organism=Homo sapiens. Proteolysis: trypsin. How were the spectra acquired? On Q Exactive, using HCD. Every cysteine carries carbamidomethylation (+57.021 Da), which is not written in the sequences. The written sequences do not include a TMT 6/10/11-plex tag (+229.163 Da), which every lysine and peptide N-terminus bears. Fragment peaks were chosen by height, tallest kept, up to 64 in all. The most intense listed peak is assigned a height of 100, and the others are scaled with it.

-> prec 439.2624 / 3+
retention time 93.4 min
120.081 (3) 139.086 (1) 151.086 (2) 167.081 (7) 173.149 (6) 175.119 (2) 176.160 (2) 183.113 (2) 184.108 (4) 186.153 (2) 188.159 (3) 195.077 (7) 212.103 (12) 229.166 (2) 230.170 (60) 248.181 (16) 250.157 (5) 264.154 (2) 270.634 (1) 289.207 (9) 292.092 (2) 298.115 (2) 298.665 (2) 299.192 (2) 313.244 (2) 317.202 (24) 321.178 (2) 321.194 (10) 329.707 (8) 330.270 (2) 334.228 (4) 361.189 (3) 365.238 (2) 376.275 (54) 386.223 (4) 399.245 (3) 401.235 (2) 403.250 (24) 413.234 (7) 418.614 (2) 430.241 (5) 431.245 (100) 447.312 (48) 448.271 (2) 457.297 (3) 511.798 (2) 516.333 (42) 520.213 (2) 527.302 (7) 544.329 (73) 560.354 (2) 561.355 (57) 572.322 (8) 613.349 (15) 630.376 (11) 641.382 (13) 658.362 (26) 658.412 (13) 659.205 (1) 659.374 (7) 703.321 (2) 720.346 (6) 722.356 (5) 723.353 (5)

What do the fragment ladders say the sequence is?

Precursor (3+) at m/z 439.2624: neutral mass 1314.765 Da.

y ions: C-terminus first, starting mass water plus a proton (19.018):
y1 376.275: +357.257 = K(+229.16)
y2 447.312: +71.037 = A
y3 561.355: +114.043 = N
y4 658.412: +97.057 = P
What is left from the last y ion to MH+: 657.36 = an unassigned stretch

b ladder from the N-terminus, baseline proton = 1.007:
b1 317.202: +316.195 = S with the terminal +229.16
b2 431.245: +114.043 = N
b3 544.329: +113.084 = L/I

The complement of y 658.412 lies 114.04 from b 544.329: N

The matched peptide is SNLNPNAK, calculated mass 1314.766 Da. The ladders do not distinguish L from I.

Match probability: 99%
Peak annotations: 184.108 = int(NP-CO); 212.103 = int(NP); 230.170 = intact tag; 289.207 = a1; 317.202 = b1; 321.194 = y4-NH3^2+; 329.707 = y4^2+; 376.275 = y1; 403.250 = a2; 413.234 = b2-H2O; 431.245 = b2; 447.312 = y2; 516.333 = a3; 527.302 = b3-NH3; 544.329 = b3; 561.355 = y3; 641.382 = y4-NH3; 658.412 = y4